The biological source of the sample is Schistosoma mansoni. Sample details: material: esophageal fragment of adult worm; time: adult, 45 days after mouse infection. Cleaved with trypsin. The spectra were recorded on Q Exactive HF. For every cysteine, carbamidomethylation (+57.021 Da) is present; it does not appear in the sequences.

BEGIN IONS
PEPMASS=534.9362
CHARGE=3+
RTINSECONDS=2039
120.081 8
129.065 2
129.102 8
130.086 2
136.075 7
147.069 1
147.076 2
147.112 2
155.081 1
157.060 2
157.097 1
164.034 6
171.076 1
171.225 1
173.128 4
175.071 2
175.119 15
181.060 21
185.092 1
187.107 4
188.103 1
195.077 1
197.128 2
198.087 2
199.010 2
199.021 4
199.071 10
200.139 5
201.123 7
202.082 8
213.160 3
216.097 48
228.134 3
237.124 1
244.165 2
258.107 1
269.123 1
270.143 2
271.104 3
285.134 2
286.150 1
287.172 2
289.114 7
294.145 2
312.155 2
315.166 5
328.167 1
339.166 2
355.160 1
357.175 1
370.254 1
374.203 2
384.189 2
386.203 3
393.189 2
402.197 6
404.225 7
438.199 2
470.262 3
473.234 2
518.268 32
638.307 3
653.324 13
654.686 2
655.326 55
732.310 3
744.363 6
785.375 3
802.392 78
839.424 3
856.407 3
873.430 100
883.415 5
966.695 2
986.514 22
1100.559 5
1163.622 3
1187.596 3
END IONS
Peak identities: 873.430 -> y7; 802.392 -> y6; 655.326 -> y5; 216.097 -> b2; 518.268 -> y4; 986.514 -> y8; 175.119 -> y1; 199.071 -> b2-NH3; 202.082 -> int. SN; 120.081 -> immonium F; 201.123 -> int. LS; 289.114 -> int. SSN; 404.225 -> y3; 402.197 -> int. LSSN; 200.139 -> int. NL-CO; 315.166 -> int. SNL; 1100.559 -> y9; 173.128 -> int. LS-CO; 856.407 -> y7-NH3; 1187.596 -> y10; 228.134 -> int. NL; 271.104 -> int. SSN-H2O; 386.203 -> int. SNLA; 785.375 -> y6-NH3; 312.155 -> b3-NH3; 157.060 -> int. SS-H2O; 285.134 -> int. FH; 198.087 -> b2-H2O; 393.189 -> y6-NH3^2; 175.071 -> int. SS; 147.076 -> int. SS-CO; 328.167 -> y5^2; 286.150 -> y2-NH3; 188.103 -> a2
Candidate: SQLSSNLAFHNTQR - confident
Mods: none
Calculated mass: 1601.7910 Da
Explained intensity: 77%
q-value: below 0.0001
Neutral mass: 1601.787 Da